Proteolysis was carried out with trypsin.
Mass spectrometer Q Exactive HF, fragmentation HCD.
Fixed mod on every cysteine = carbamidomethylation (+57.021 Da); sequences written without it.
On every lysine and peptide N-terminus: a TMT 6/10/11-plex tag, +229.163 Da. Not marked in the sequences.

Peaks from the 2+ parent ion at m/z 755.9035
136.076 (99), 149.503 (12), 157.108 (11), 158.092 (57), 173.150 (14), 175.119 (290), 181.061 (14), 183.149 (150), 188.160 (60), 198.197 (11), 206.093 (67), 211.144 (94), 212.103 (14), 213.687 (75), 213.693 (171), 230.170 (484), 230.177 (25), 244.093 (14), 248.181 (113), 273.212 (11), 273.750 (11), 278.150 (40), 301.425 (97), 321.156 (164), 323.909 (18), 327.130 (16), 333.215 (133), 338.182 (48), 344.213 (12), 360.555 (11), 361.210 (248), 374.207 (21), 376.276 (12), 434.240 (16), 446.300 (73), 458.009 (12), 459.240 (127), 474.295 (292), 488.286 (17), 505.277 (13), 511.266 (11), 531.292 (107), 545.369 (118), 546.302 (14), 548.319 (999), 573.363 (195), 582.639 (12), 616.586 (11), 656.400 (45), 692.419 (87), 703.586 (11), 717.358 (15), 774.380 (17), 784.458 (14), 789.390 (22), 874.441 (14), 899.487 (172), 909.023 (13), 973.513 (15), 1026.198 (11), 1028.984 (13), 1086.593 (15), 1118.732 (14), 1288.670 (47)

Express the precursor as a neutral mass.
Applying (m/z − 1.00728) × 2 yields 1509.792 Da.

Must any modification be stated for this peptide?
Yes, it is modified: oxidation on M4.

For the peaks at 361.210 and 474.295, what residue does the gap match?
The gap comes to 113.085. The residue that fits is leucine or isoleucine (L/I), residue mass 113.084.

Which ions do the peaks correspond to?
{"175.119": "y(1)", "338.182": "y(2)", "548.319": "y(4)", "361.210": "b(1)", "474.295": "b(2)", "573.363": "b(3)", "157.108": "y(1)-18", "158.092": "y(1)-17", "321.156": "y(2)-17", "434.240": "y(3)-17", "531.292": "y(4)-17", "774.380": "y(6)-17", "874.441": "y(7)-64", "973.513": "y(8)-64", "1086.593": "y(9)-64", "656.400": "b(4)-64", "784.458": "b(5)-64", "899.487": "b(6)-64", "333.215": "a(1)", "446.300": "a(2)", "545.369": "a(3)", "183.149": "PI-28 internal", "211.144": "PI internal", "244.093": "QD internal", "374.207": "PIY internal", "136.076": "immonium Y", "230.170": "tag ion"}

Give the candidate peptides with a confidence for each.
MLVM[Oxidation]QDPIYR - 0.99

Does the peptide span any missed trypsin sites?
Count: 0.